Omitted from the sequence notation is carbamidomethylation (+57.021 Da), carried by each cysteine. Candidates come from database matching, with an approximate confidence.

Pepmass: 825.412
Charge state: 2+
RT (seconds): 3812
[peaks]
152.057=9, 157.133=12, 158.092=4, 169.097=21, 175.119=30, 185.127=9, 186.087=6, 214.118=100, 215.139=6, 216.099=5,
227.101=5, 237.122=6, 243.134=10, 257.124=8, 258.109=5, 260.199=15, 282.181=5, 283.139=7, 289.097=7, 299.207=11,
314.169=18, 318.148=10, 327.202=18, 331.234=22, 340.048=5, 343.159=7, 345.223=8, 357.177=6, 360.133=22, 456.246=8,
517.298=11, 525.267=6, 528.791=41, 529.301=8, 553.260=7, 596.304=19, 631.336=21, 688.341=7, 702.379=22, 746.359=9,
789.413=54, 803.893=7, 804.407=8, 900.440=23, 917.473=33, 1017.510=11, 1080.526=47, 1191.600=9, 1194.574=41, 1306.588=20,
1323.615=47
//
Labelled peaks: y2 +LK 260.199; y3 +A 331.234; y5 +GE 517.298; y6 +N 631.336; y7 +A 702.379; y8 +S 789.413; y9 +Q 917.473; y10 +Y 1080.526; y11 +N 1194.574; y12 +E 1323.615; b3 +AAA 214.118; b4 +L 327.202; b5 +E 456.246; y9-NH3 900.440; y12-NH3 1306.588; b6-NH3 553.260; a4 299.207; internal-AL-CO 157.133; internal-AN-CO 158.092; internal-AL 185.127; internal-AN 186.087; internal-LE-CO 215.139; internal-QS 216.099; internal-LE 243.134; internal-GEA 258.109; internal-ALE 314.169; internal-LEN 357.177
Candidate peptides:
1. AAALENYQSANGEALK: almost certain, 99%
Share of listed intensity explained: 68%
Bonds covered: 11 of 15
Protein: 5,6-dimethylbenzimidazole synthase (bluB, Q5LNF1)
Species: Ruegeria pomeroyi
Observed mass: 1648.809 Da

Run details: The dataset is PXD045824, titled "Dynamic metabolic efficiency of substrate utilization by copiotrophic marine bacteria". Species listed for the study: Alteromonas macleodii and Ruegeria pomeroyi DSS-3. Protein digestion was performed with trypsin. The instrument used was Orbitrap Fusion.